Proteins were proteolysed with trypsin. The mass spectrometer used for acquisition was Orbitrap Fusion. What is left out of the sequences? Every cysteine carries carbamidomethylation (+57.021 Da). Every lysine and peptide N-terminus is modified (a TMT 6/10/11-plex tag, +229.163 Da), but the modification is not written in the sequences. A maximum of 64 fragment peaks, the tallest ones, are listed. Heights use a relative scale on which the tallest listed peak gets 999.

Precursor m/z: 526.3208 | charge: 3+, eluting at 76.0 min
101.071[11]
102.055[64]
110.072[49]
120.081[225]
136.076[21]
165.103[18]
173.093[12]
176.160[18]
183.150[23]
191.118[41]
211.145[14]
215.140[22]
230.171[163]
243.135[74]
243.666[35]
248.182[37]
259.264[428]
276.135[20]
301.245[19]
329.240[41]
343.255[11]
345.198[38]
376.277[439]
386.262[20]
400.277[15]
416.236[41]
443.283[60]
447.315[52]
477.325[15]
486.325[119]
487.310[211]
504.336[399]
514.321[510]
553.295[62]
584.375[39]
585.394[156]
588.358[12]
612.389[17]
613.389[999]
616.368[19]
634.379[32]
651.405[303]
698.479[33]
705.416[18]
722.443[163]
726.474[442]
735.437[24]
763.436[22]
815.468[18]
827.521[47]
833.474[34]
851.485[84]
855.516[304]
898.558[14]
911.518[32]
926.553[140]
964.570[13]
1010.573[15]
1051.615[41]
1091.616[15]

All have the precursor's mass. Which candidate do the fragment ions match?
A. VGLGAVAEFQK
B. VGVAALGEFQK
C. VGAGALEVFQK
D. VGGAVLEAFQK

D fits best.

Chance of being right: 99%
Interpreted peaks: 101.071 [imm(Q)]; 102.055 [imm(E)]; 120.081 [imm(F)]; 215.140 [internal LE-CO]; 230.171 [cleaved tag]; 243.135 [internal LE]; 276.135 [internal FQ]; 301.245 [a1]; 329.240 [b1]; 376.277 [y1]; 386.262 [b2]; 443.283 [b3]; 486.325 [y2-H2O]; 487.310 [y2-NH3]; 504.336 [y2]; 514.321 [b4]; 585.394 [a5]; 613.389 [b5]; 634.379 [y3-NH3]; 651.405 [y3]; 698.479 [a6]; 705.416 [y4-NH3]; 722.443 [y4]; 726.474 [b6]; 827.521 [a7]; 833.474 [y5-H2O]; 851.485 [y5]; 855.516 [b7]; 898.558 [a8]; 926.553 [b8]; 964.570 [y6]